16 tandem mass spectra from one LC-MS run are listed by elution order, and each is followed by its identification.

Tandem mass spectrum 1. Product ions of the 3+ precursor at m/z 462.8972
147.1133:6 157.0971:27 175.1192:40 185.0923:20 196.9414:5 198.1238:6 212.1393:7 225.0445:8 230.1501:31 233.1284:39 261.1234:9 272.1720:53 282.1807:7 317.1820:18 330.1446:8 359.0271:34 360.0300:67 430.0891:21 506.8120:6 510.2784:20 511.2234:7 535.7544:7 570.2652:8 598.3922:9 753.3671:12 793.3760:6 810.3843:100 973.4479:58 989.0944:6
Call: TKSPYGGGETHPR (confidence 99%)
Backbone bonds with an ion: 8 of 12
Peaks accounted for: y1 (175.1192), y2 (272.1720), y4 (510.2784), y7 (753.3671), y8 (810.3843), y9 (973.4479), y10++ (535.7544), b2 (230.1501), b3 (317.1820), y11-H2O++ (570.2652), b2-H2O (212.1393), internal SP-CO (157.0971), internal SP (185.0923), internal PY-CO (233.1284), internal PY (261.1234)

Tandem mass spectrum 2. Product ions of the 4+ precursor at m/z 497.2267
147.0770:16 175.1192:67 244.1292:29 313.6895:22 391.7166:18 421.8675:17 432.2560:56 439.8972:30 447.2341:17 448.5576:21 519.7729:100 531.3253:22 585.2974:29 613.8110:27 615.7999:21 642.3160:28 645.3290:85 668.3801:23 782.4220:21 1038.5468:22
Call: GGGSGDGAGSGGMGAQNHVKER (confidence 90%)
Backbone bonds with an ion: 9 of 21
Peaks accounted for: y1 (175.1192), y3 (432.2560), y4 (531.3253), y5 (668.3801), y6 (782.4220), y6++ (391.7166), y9 (1038.5468), y9++ (519.7729), y10++ (585.2974), y11++ (613.8110), y12++ (642.3160), y7-NH3++ (447.2341)

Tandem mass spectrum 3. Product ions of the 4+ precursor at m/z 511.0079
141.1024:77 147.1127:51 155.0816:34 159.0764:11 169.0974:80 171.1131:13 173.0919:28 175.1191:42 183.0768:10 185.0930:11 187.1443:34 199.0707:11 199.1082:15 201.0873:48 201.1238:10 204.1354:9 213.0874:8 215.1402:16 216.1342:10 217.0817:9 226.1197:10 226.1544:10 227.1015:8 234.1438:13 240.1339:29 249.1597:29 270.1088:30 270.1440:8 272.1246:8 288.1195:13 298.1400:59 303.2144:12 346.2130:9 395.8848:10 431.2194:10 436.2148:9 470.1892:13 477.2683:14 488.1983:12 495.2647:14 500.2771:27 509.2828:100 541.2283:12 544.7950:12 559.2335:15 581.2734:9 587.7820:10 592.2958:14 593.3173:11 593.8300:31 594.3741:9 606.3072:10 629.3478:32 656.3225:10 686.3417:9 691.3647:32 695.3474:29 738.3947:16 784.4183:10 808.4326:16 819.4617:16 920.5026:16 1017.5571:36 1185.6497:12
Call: ASEAEAPAEPAPTKVDDKSK (confidence 99%)
Backbone bonds with an ion: 14 of 19
Peaks accounted for: y1 (147.1127), y2 (234.1438), y4 (477.2683), y5 (592.2958), y6 (691.3647), y7 (819.4617), y8 (920.5026), y9 (1017.5571), y9++ (509.2828), y10++ (544.7950), y11 (1185.6497), y11++ (593.3173), y11+++ (395.8848), b2 (159.0764), b3 (288.1195), b5 (488.1983), b6 (559.2335), y2-H2O (216.1342), y9-H2O++ (500.2771), b3-H2O (270.1088), b5-H2O (470.1892), b6-H2O (541.2283), internal APA (240.1339), internal APT (270.1440), internal AEA (272.1246), internal EAP (298.1400), internal PTKVDD (656.3225)

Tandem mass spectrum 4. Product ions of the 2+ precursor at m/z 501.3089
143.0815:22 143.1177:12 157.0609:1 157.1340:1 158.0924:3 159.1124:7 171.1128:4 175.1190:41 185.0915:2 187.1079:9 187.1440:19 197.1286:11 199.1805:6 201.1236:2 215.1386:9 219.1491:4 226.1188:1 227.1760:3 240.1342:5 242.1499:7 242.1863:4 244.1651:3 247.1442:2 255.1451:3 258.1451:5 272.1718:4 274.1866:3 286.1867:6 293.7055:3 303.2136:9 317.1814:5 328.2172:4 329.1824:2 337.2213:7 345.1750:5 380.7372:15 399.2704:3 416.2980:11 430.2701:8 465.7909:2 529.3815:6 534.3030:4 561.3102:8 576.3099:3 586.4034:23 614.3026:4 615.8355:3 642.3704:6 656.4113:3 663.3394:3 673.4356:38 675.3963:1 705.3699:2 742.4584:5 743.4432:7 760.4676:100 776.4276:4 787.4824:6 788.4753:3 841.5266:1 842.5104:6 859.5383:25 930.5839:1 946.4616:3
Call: AAVSSGIIKR (confidence 99%)
Backbone bonds with an ion: 9 of 9
Peaks accounted for: y1 (175.1190), y2 (303.2136), y3 (416.2980), y4 (529.3815), y5 (586.4034), y5++ (293.7055), y6 (673.4356), y6++ (337.2213), y7 (760.4676), y7++ (380.7372), y8 (859.5383), y8++ (430.2701), y9++ (465.7909), b2 (143.0815), b3 (242.1499), b4 (329.1824), y1-NH3 (158.0924), y2-NH3 (286.1867), y3-NH3 (399.2704), y6-NH3 (656.4113), y6-H2O++ (328.2172), y7-H2O (742.4584), y7-NH3 (743.4432), y8-H2O (841.5266), y8-NH3 (842.5104), internal AV-CO (143.1177), internal VS-CO (159.1124), internal AV (171.1128), internal VS (187.1079), internal II-CO (199.1805), internal II (227.1760), internal AVS-H2O (240.1342), internal IK (242.1863), internal AVS (258.1451), internal AVSS (345.1750)

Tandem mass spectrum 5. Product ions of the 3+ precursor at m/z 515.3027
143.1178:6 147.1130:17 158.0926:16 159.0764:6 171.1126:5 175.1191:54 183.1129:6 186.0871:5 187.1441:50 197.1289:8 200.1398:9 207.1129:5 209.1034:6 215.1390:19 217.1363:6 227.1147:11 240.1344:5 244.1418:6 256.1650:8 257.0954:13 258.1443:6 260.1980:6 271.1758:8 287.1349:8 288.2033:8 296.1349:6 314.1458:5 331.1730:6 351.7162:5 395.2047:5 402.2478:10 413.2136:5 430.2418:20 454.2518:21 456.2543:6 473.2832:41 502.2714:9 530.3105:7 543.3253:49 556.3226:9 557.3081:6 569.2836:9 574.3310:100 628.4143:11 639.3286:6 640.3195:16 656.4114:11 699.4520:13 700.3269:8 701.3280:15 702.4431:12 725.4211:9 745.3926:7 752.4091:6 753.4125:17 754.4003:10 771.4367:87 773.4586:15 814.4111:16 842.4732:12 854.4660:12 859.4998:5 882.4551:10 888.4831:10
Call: SRSVLLDAKTGQLR (confidence 99%)
Backbone bonds with an ion: 11 of 13
Peaks accounted for: y1 (175.1191), y2 (288.2033), y4 (473.2832), y5 (574.3310), y6++ (351.7162), y7 (773.4586), y8 (888.4831), b2 (244.1418), b3 (331.1730), b4 (430.2418), b5 (543.3253), b6 (656.4114), b7 (771.4367), b8 (842.4732), y1-NH3 (158.0926), y2-NH3 (271.1758), y4-NH3 (456.2543), y5-H2O (556.3226), y5-NH3 (557.3081), b2-NH3 (227.1147), b3-NH3 (314.1458), b4-NH3 (413.2136), b4-NH3++ (207.1129), a4 (402.2478), a6 (628.4143), internal TG (159.0764), internal GQ (186.0871), internal AK (200.1398), internal TGQ (287.1349)

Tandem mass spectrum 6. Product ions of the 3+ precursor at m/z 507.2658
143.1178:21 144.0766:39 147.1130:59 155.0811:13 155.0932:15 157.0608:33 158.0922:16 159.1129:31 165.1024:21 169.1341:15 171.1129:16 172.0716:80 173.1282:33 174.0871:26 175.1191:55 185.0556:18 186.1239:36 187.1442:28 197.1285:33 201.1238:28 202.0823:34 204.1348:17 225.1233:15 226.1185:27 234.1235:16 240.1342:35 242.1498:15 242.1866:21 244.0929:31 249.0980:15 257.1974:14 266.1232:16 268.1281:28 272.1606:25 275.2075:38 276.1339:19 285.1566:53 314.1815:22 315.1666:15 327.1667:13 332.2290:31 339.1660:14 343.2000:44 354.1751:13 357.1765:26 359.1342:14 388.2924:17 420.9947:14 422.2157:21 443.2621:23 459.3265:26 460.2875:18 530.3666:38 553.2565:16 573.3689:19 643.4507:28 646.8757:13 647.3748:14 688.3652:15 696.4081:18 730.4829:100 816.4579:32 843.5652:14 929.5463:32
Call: APASPGSGNPPGTPKGK (confidence 90%)
Backbone bonds with an ion: 5 of 16
Peaks accounted for: y1 (147.1130), y2 (204.1348), y3 (332.2290), b3 (240.1342), b4 (327.1667), y2-H2O (186.1239)
Probable second peptide in the scan: NGLSLAALKK, 2+, precursor 507.82. Ions: b2 (172.0716), y2 (275.2075), b3 (285.1566), y3 (388.2924), y4 (459.3265), y5 (530.3666), y6 (643.4507), y7 (730.4829), y8 (843.5652)

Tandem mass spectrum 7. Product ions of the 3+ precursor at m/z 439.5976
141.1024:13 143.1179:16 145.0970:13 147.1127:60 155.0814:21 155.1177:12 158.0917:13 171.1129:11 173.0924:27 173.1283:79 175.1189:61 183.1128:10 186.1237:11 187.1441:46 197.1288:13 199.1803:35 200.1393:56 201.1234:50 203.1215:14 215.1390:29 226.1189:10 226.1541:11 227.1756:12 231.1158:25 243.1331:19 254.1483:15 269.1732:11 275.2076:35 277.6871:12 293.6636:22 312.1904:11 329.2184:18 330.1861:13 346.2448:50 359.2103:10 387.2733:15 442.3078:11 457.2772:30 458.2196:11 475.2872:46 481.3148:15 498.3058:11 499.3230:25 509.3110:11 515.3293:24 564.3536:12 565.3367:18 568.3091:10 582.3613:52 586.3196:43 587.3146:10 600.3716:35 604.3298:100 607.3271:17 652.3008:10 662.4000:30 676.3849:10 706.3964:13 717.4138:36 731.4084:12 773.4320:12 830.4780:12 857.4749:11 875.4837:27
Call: KSLLGTLEEAKK (confidence 99%)
Backbone bonds with an ion: 9 of 11
Peaks accounted for: y1 (147.1127), y2 (275.2076), y3 (346.2448), y4 (475.2872), y5 (604.3298), y6 (717.4138), y6++ (359.2103), y8 (875.4837), b3 (329.2184), b5 (499.3230), b6 (600.3716), y4-H2O (457.2772), y5-H2O (586.3196), y5-H2O++ (293.6636), y8-H2O (857.4749), b3-NH3 (312.1904), b5-H2O (481.3148), b6-H2O (582.3613), internal LG-CO (143.1179), internal LG (171.1129), internal SL-CO (173.1283), internal SL-H2O (183.1128), internal TL-CO (187.1441), internal TL-H2O (197.1288), internal LL-CO (199.1803), internal AK (200.1393), internal SL (201.1234), internal TL (215.1390), internal LL (227.1756), internal LE (243.1331)

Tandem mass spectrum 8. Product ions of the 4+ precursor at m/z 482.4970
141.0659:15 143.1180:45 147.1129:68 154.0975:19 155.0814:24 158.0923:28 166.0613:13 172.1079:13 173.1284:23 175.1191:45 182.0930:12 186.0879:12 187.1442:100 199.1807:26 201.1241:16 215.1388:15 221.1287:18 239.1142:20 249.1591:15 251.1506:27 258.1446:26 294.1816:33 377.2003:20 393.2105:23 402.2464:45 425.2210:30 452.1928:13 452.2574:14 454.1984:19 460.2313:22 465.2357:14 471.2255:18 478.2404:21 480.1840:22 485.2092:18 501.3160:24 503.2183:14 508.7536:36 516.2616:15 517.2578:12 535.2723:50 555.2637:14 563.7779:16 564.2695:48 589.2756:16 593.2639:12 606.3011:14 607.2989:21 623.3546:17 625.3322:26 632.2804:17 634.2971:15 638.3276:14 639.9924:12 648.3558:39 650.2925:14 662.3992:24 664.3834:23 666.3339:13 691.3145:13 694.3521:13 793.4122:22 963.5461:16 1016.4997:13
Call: NAIHTFVQSGSHLSATEK (confidence 90%)
Backbone bonds with an ion: 8 of 17
Peaks accounted for: y1 (147.1129), y3 (377.2003), y5 (535.2723), y6 (648.3558), y7++ (393.2105), y9++ (465.2357), y10 (1016.4997), y10++ (508.7536), b2 (186.0879), y2-H2O (258.1446), y5-H2O (517.2578), y11-H2O++ (563.7779), y11-NH3++ (564.2695), b6-H2O (666.3339), a2 (158.0923), precursor-NH3++++ (478.2404)

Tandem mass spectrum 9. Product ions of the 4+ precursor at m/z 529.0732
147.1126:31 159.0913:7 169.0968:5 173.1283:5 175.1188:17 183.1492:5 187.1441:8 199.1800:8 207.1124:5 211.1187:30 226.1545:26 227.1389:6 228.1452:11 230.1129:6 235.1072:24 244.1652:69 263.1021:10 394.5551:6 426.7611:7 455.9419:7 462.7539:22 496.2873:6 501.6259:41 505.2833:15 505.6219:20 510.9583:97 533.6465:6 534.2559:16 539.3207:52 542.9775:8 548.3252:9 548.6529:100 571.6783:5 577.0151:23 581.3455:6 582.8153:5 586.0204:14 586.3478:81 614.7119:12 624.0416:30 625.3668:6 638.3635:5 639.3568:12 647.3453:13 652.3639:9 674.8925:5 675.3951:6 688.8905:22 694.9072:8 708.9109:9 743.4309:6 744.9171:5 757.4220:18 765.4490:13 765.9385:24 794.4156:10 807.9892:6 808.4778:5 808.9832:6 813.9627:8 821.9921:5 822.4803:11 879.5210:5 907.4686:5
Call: ARPLQSRDTRLVHLILPK (confidence 90%)
Backbone bonds with an ion: 8 of 17
Peaks accounted for: y1 (147.1126), y2 (244.1652), b2 (228.1452), b8++ (462.7539), b10+++ (394.5551), b13++ (765.9385), b13+++ (510.9583), b14++ (822.4803), b14+++ (548.6529), b15+++ (586.3478), b16+++ (624.0416), y2-H2O (226.1545), y2-NH3 (227.1389), b2-NH3 (211.1187), b5-H2O (548.3252), b8-NH3 (907.4686), b10-NH3++ (582.8153), b11-NH3++ (639.3568), b12-NH3++ (688.8905), b13-NH3++ (757.4220), b14-NH3++ (813.9627)

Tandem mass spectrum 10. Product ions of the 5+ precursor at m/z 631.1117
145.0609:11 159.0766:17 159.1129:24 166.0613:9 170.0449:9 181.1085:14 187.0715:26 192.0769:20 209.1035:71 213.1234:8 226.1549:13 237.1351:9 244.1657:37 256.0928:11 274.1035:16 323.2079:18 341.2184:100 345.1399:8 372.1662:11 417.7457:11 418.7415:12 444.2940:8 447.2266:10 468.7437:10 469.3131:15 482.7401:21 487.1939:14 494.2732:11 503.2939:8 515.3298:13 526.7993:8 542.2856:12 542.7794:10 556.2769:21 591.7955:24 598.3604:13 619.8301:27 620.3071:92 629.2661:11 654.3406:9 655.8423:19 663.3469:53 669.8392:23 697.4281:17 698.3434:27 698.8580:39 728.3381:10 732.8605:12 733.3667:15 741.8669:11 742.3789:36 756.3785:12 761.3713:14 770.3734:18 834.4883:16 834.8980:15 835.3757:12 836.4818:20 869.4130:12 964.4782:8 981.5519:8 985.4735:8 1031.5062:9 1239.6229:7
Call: AHYDLRHAFAGVGSGESASGEAFHVEKPPK (confidence 99%)
Backbone bonds with an ion: 25 of 29
Peaks accounted for: y2 (244.1657), y3 (341.2184), y4 (469.3131), y5 (598.3604), y6 (697.4281), y7 (834.4883), y7++ (417.7457), y8 (981.5519), y9++ (526.7993), y11++ (619.8301), y12++ (663.3469), y13++ (698.8580), y14++ (742.3789), y20++ (985.4735), b2 (209.1035), b3 (372.1662), b4 (487.1939), b6 (756.3785), b7++ (447.2266), b8 (964.4782), b8++ (482.7401), b9++ (556.2769), b10++ (591.7955), b11++ (620.3071), b12++ (669.8392), b13++ (698.3434), b14++ (741.8669), b15++ (770.3734), b16++ (834.8980), y2-H2O (226.1549), y3-H2O (323.2079), y12-H2O++ (654.3406), b14-H2O++ (732.8605), b15-H2O++ (761.3713), b17-H2O++ (869.4130), a2 (181.1085), internal GS (145.0609), internal SA (159.0766), internal GE (187.0715), internal HV (237.1351), internal SGE-H2O (256.0928), internal SGE (274.1035), internal GESA (345.1399), internal HVEK (494.2732), b14-H2O++ isotope (733.3667)

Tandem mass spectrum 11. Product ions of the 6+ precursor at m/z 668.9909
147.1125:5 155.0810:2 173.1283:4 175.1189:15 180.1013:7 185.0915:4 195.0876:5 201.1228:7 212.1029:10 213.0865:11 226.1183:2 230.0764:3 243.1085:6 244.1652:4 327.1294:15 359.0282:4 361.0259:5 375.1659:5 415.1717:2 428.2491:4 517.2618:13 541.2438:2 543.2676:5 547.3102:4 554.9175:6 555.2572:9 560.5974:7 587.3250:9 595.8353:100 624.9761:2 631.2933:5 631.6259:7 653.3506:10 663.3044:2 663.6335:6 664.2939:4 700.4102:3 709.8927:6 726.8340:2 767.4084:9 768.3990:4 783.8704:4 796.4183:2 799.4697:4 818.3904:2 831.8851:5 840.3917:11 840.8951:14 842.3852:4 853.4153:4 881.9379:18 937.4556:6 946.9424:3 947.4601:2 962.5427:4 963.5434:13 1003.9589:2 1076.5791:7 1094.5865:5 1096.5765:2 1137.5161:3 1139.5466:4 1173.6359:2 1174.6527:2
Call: HGGYKPSDEHKTDLNPDNLQGGDDLDPNYVLSSRVR (confidence 90%)
Backbone bonds with an ion: 14 of 35
Peaks accounted for: y1 (175.1189), y9++ (547.3102), y10++ (595.8353), y11++ (653.3506), y12++ (709.8927), y13++ (767.4084), y16++ (881.9379), b2 (195.0876), b4 (415.1717), b5 (543.2676), b8 (842.3852), b13++ (726.8340), b15++ (840.3917), b15+++ (560.5974), b17+++ (631.2933), y5-NH3 (587.3250), y6-NH3 (700.4102), y7-NH3 (799.4697), y8-NH3 (962.5427), y9-NH3 (1076.5791), y10-NH3 (1173.6359), y17-NH3++ (937.4556), b15-NH3++ (831.8851), internal LS-CO (173.1283), internal PS (185.0915), internal LS (201.1228), internal NP (212.1029), internal PD (213.0865), internal DN (230.0764), internal QGG (243.1085), internal NPD (327.1294), internal PNY (375.1659), b17+++ isotope (631.6259), b15++ isotope (840.8951)

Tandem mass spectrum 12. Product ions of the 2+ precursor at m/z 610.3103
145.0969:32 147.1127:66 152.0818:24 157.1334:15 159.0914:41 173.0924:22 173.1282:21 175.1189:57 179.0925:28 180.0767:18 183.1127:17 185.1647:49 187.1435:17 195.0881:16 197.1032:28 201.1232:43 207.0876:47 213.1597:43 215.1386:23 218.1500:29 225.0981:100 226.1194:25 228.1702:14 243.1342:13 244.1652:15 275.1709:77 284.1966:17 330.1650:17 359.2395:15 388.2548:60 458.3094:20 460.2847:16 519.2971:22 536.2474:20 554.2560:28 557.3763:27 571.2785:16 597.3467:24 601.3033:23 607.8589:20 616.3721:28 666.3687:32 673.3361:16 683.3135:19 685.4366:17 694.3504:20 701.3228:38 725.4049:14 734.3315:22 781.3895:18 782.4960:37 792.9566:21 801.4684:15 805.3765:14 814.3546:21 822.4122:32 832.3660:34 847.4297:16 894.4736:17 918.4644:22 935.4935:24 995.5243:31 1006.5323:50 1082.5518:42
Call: HSTLDFMLGAK (confidence 99%)
Backbone bonds with an ion: 10 of 10
Peaks accounted for: y1 (147.1127), y2 (218.1500), y3 (275.1709), y4 (388.2548), y5 (519.2971), y6 (666.3687), y7 (781.3895), y8 (894.4736), y9 (995.5243), y10 (1082.5518), b2 (225.0981), b5 (554.2560), b6 (701.3228), b7 (832.3660), y2-NH3 (201.1232), b2-H2O (207.0876), b5-H2O (536.2474), b6-H2O (683.3135), b7-H2O (814.3546), a2 (197.1032), precursor-H2O++ (601.3033), internal TL-CO (187.1435), internal TL (215.1386), internal TLD (330.1650)
Probable second peptide in the scan: VLAIQNEYLR, 2+, precursor 609.85. Ions: y1 (175.1189), b2 (213.1597), b3 (284.1966), y5 (694.3504), y6 (822.4122), y7 (935.4935), y8 (1006.5323)

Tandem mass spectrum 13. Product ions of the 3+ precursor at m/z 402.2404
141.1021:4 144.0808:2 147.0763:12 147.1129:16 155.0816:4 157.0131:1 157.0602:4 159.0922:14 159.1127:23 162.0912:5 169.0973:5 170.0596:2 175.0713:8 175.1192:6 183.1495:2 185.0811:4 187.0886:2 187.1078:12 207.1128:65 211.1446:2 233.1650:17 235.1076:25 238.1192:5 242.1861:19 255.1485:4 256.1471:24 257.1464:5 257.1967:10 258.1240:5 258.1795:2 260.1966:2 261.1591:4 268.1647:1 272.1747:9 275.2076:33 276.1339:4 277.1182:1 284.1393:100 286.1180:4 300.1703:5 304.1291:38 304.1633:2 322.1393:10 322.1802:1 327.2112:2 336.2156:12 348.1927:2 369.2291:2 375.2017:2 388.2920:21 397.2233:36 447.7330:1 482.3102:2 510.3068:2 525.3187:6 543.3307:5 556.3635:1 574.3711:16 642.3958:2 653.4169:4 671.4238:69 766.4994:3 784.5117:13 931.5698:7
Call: VSSFLPWIKK (confidence 99%)
Backbone bonds with an ion: 8 of 9
Peaks accounted for: y1 (147.1129), y2 (275.2076), y3 (388.2920), y4 (574.3711), y5 (671.4238), y5++ (336.2156), y6 (784.5117), y7 (931.5698), b2 (187.1078), y2-H2O (257.1967), y2-NH3 (258.1795), y4-H2O (556.3635), b2-H2O (169.0973), a2 (159.1127), internal SSF-H2O (304.1291), internal SSF (322.1393), internal SFL (348.1927), internal LPW (397.2233), internal LPWI (510.3068), internal PWIK (525.3187), immonium W (159.0922)

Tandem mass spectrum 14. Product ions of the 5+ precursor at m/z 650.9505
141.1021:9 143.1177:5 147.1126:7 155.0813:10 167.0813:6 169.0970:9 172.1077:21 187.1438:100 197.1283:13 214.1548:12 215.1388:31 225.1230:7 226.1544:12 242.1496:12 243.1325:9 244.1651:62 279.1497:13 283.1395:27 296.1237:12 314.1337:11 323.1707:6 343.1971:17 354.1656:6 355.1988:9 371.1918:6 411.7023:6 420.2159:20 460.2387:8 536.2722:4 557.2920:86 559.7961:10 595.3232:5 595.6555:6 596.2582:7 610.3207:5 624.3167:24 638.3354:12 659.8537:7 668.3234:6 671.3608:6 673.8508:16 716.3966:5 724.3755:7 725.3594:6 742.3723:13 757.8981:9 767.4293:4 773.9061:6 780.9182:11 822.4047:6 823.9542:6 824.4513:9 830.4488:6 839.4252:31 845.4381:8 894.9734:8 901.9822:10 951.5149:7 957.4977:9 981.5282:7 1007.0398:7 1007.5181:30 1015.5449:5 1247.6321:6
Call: TLQLELSLPHRPLGPPEHEVPAPGQPSEPK (confidence 90%)
Backbone bonds with an ion: 9 of 29
Peaks accounted for: y1 (147.1126), y2 (244.1651), y4 (460.2387), y5 (557.2920), y5++ (279.1497), y7 (742.3723), y8 (839.4252), y8++ (420.2159), y10 (1007.5181), b2 (215.1388), b3 (343.1971), y2-H2O (226.1544), y3-H2O (355.1988), y6-NH3 (668.3234), y8-NH3 (822.4047), y8-NH3++ (411.7023), b2-H2O (197.1283), b7-H2O (767.4293), a2 (187.1438), internal PA-CO (141.1021), internal GP (155.0813), internal PA (169.0970), internal LQ-CO (214.1548), internal LE-H2O (225.1230), internal LQ (242.1496), internal LE (243.1325), internal PGQ (283.1395), internal PSE-H2O (296.1237), internal PSE (314.1337), internal PAPG (323.1707), internal QLE (371.1918)

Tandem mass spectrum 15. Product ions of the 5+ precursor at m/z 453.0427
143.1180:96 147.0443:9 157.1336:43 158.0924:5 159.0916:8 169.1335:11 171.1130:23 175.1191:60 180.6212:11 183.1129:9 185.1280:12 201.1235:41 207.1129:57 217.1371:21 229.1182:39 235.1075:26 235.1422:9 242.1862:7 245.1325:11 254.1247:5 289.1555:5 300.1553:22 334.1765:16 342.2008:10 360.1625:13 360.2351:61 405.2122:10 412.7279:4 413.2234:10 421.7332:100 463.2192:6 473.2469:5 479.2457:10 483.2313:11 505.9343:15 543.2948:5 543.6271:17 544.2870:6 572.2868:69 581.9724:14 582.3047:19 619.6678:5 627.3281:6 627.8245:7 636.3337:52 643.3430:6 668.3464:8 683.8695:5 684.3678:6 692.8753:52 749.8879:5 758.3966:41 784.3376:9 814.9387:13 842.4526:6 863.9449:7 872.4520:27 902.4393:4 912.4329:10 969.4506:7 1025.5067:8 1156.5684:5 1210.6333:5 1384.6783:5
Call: AVYAIDLMLKWDNRPDGKR (confidence 99%)
Backbone bonds with an ion: 14 of 18
Peaks accounted for: y1 (175.1191), y3 (360.2351), y3++ (180.6212), y4+++ (159.0916), y7 (842.4526), y7++ (421.7332), y8++ (479.2457), y9++ (572.2868), y10++ (636.3337), y11++ (692.8753), y12++ (758.3966), y12+++ (505.9343), y13++ (814.9387), y13+++ (543.6271), y14++ (872.4520), y14+++ (581.9724), y15+++ (619.6678), y16+++ (643.3430), b2 (171.1130), b3 (334.1765), b4 (405.2122), y1-NH3 (158.0924), y7-H2O++ (412.7279), y7-NH3++ (413.2234), y10-H2O++ (627.3281), y10-NH3++ (627.8245), y11-H2O++ (683.8695), y11-NH3++ (684.3678), y12-NH3++ (749.8879), y14-NH3++ (863.9449), a2 (143.1180), internal AI-CO (157.1336), internal AI (185.1280), internal ID-CO (201.1235), internal YA-CO (207.1129), internal LM-CO (217.1371), internal ID (229.1182), internal YA (235.1075), internal LK (242.1862), internal LM (245.1325), internal AID (300.1553), internal IDL (342.2008), internal YAID (463.2192), internal DNRP (483.2313), internal LKWD (543.2948), y14+++ isotope (582.3047)

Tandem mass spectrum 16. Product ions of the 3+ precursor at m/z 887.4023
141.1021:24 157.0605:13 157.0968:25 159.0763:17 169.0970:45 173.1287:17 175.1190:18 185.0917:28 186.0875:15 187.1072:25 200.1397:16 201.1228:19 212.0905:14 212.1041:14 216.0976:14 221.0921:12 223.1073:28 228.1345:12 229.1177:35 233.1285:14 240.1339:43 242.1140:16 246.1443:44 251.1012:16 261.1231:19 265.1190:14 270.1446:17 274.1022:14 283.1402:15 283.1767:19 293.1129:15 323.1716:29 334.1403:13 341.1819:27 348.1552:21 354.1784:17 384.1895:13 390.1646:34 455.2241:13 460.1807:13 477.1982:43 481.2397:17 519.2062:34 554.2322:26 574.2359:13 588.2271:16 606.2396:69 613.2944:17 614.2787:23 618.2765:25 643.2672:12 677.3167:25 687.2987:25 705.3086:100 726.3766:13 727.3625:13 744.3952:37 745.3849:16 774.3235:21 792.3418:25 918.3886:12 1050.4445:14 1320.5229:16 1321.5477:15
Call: SPYEEVSSGNGGSSLSYTNPAATSANL (confidence 90%)
Backbone bonds with an ion: 9 of 26
Peaks accounted for: y2 (246.1443), y8 (744.3952), b2 (185.0917), b3 (348.1552), b4 (477.1982), b5 (606.2396), b6 (705.3086), b7 (792.3418), b10 (1050.4445), y2-H2O (228.1345), y2-NH3 (229.1177), y8-H2O (726.3766), y8-NH3 (727.3625), b5-H2O (588.2271), b6-H2O (687.2987), b7-H2O (774.3235), b9-H2O (918.3886), b14-H2O (1320.5229), a2 (157.0968), a6 (677.3167), internal PAA (240.1339), internal NPA (283.1402), internal PAAT (341.1819), internal NPAA (354.1784), internal TNPA (384.1895), internal PYE (390.1646), internal PYEE (519.2062), internal PYEEV (618.2765)

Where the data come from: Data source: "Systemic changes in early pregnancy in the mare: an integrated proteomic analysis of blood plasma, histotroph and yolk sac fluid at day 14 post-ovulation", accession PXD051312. The sample is from Equus caballus. Enzymatic digestion was performed using trypsin. Tandem mass spectra were obtained by HCD.